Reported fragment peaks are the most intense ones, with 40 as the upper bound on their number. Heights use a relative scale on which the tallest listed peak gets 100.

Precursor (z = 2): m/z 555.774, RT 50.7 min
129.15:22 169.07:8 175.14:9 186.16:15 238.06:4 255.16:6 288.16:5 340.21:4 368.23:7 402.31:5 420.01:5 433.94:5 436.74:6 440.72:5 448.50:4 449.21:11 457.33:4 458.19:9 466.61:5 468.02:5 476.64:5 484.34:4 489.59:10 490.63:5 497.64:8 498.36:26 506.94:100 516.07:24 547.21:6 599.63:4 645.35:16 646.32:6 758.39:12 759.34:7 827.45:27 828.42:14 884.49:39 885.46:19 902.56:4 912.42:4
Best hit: KGS[Phospho]LENNIR
Confidence in the match: secure, 99%
Calculated mass: 1109.5230 Da
Explained intensity: 63%
Backbone bonds with an ion: 6 of 8
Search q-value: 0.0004
Taxon: Saccharomyces cerevisiae
Stretches of unproven order: K1-G2, E5-N6
Fragment ions: 175.14 [y1] | 288.16 [y2] | 402.31 [y3] | 645.35 [y5] | 758.39 [y6] | 186.16 [b2] | 827.45 [y7-H3PO4] | 884.49 [y8-H3PO4] | 169.07 [b2-NH3] | 255.16 [b3-H3PO4] | 368.23 [b4-H3PO4] | 449.21 [b4-NH3] | 506.94 [precursor-H3PO4^2] | 646.32 [y5 iso1] | 759.34 [y6 iso1] | 828.42 [y7-H3PO4 iso1] | 885.46 [y8-H3PO4 iso1]

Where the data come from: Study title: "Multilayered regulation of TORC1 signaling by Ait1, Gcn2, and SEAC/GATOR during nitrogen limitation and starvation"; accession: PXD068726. Sampled organism(s): Saccharomyces cerevisiae. Proteins reduced/alkylated (TCEP, iodoacetamide), digested with LysC then trypsin, C18 desalted, phosphopeptides enriched with Ti(IV)-IMAC (flow-through kept for total protein); label-free LC-MS/MS on Orbitrap Fusion Lumos. Proteolysis was carried out with trypsin. Instrument used: Orbitrap Fusion Lumos. The fragment scans are low resolution (about ±0.5 m/z).